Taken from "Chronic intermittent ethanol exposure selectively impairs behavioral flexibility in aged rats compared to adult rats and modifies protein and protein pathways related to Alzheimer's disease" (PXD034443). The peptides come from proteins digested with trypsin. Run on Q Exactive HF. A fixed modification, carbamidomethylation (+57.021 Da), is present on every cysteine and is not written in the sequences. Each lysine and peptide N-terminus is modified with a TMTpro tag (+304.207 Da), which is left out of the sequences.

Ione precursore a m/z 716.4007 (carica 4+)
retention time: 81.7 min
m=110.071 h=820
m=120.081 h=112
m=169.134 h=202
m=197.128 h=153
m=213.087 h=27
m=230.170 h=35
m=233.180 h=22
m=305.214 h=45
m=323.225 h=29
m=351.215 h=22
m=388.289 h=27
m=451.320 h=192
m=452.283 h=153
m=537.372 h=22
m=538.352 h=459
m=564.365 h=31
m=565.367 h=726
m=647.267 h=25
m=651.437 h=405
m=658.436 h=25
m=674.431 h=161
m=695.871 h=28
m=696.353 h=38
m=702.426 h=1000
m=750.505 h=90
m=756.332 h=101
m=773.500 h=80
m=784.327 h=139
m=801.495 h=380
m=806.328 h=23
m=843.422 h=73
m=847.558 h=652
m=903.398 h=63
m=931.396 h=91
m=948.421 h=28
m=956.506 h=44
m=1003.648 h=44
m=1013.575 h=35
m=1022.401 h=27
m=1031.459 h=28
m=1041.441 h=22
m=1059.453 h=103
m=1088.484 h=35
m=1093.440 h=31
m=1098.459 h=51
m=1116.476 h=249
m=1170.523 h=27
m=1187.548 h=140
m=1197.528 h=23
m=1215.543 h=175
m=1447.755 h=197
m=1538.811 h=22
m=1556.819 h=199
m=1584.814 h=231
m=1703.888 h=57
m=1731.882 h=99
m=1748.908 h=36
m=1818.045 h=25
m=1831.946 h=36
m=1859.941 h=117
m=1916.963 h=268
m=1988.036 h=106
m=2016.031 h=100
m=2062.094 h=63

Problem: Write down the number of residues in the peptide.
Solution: Residues: 20.

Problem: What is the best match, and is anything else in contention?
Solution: FLHVPDTFEGHFQGVPVISK
Reliability: 99%
Also possible: none found

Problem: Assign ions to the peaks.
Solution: imm. H (110.071), imm. F (120.081), internal-VP-CO (169.134), internal-VP (197.128), internal-PD (213.087), cleaved tag (305.214), y(1) (451.320), b(1) (452.283), a(2) (537.372), y(2) (538.352), b(2) (565.367), internal-PDTFEG (647.267), y(3) (651.437), a(3) (674.431), b(9)^2+ (695.871), b(3) (702.426), y(4) (750.505), a(4) (773.500), b(4) (801.495), y(5) (847.558), y(7) (1003.648), b(6) (1013.575), b(10) (1447.755), a(11) (1556.819), b(11) (1584.814), a(12) (1703.888), b(12) (1731.882), a(13) (1831.946), b(13) (1859.941), b(14) (1916.963), a(15) (1988.036), b(15) (2016.031), y(16) (2062.094)
Further peaks fit a co-eluting peptide: EFDFLVASEEGDNESR, charge 3, m/z 716.67; its peaks: b(3) (696.353), y(7) (806.328), b(4) (843.422), b(5) (956.506), y(9) (1022.401), y(10) (1093.440)